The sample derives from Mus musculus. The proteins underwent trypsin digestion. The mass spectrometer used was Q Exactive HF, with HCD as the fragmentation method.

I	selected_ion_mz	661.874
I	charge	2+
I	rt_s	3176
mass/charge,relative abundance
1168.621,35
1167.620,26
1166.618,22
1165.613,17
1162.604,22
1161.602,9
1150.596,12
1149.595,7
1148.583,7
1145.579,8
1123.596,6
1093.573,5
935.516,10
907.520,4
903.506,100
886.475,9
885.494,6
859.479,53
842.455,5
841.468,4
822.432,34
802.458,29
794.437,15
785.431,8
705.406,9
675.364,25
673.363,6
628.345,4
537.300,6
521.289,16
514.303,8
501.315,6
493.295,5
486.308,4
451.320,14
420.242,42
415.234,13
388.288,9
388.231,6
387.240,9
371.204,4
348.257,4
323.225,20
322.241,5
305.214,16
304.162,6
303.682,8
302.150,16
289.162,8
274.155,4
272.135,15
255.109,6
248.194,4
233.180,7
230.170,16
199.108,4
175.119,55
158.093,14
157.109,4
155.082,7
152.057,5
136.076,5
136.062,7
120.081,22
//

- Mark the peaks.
  175.119: y1 +R
289.162: y2 +N
388.231: y3 +V
501.315: y4 +I
705.406: y6 +GF
802.458: y7 +P
903.506: y8 +T
420.242: b1 +[TMTpro]-D
521.289: b2 +T
675.364: b4 +PG
822.432: b5 +F
935.516: b6 +I
157.109: y1-H2O
158.093: y1-NH3
272.135: y2-NH3
371.204: y3-NH3
785.431: y7-NH3
885.494: y8-H2O
886.475: y8-NH3
493.295: a2
794.437: a5
907.520: a6
155.082: PG internal
199.108: TP internal
302.150: PGF internal
415.234: PGFI internal
514.303: PGFIV internal
628.345: PGFIVN internal
120.081: imm F
305.214: tag ion

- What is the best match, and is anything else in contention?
  [TMTpro]-DTPGFIVNR
Posterior probability: 99%

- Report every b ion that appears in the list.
  b1, b2, b4, b5 and b6.

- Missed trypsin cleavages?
  There are none.

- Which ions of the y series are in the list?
  y1, y2, y3, y4, y6, y7 and y8.